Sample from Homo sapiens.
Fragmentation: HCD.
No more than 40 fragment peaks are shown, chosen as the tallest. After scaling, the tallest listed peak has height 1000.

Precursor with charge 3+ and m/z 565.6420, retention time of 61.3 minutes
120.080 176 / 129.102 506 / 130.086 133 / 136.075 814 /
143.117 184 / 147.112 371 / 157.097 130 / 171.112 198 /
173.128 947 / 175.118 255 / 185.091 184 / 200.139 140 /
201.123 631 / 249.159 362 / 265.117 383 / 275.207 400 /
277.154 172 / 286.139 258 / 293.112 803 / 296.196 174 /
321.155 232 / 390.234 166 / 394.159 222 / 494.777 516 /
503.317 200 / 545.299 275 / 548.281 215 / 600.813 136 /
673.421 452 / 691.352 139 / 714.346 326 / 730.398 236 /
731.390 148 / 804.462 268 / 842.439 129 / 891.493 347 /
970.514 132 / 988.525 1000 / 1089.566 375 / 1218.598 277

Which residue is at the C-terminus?
That is lysine (K).

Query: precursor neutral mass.
M = (m/z − 1.00728) × 3 = 1693.904 Da.

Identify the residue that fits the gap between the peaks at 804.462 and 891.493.
The match is serine (S): gap 87.031, residue mass 87.032.

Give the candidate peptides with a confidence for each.
  LSIYETPSMGLLDKK (confidence 99%)

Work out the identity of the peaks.
147.11 = y1; 275.21 = y2; 390.23 = y3; 503.32 = y4; 673.42 = y6; 804.46 = y7; 891.49 = y8; 494.78 = y9²⁺; 545.30 = y10²⁺; 691.35 = y12²⁺; 201.12 = b2; 129.10 = y1-H2O; 130.09 = y1-NH3; 600.81 = y11-H2O²⁺; 296.20 = b3-H2O; 173.13 = a2; 143.12 = internal GL-CO; 157.10 = internal PS-CO; 171.11 = internal GL; 185.09 = internal PS; 249.16 = internal IY-CO; 265.12 = internal YE-CO; 277.15 = internal IY; 286.14 = internal TPS; 293.11 = internal YE; 394.16 = internal YET; 136.08 = imm. Y